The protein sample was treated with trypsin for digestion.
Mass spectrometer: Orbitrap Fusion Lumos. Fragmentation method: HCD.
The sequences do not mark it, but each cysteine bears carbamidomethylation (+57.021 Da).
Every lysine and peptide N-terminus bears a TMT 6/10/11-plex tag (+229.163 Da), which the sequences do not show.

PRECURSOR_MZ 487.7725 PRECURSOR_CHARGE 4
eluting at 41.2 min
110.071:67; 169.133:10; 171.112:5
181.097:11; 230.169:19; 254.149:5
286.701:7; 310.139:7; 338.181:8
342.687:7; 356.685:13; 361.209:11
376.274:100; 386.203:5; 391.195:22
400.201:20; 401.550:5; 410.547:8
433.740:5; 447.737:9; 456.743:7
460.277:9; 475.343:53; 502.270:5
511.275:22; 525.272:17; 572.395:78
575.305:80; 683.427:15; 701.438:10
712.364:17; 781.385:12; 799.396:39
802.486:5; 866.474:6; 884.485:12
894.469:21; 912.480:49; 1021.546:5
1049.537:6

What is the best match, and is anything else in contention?
MVN[+0.9840]HSLHPTEPVK (0.99)

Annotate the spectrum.
376.274 → y1
475.343 → y2
572.395 → y3
286.701 → y3²⁺
701.438 → y4
802.486 → y5
361.209 → b1
460.277 → b2
575.305 → b3
712.364 → b4
356.685 → b4²⁺
799.396 → b5
400.201 → b5²⁺
912.480 → b6
456.743 → b6²⁺
1049.537 → b7
525.272 → b7²⁺
683.427 → y4-H2O
781.385 → b5-H2O
391.195 → b5-H2O²⁺
894.469 → b6-H2O
447.737 → b6-H2O²⁺
884.485 → a6
1021.546 → a7
338.181 → HSL internal
110.071 → immonium H
230.169 → intact tag

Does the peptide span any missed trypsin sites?
It has none.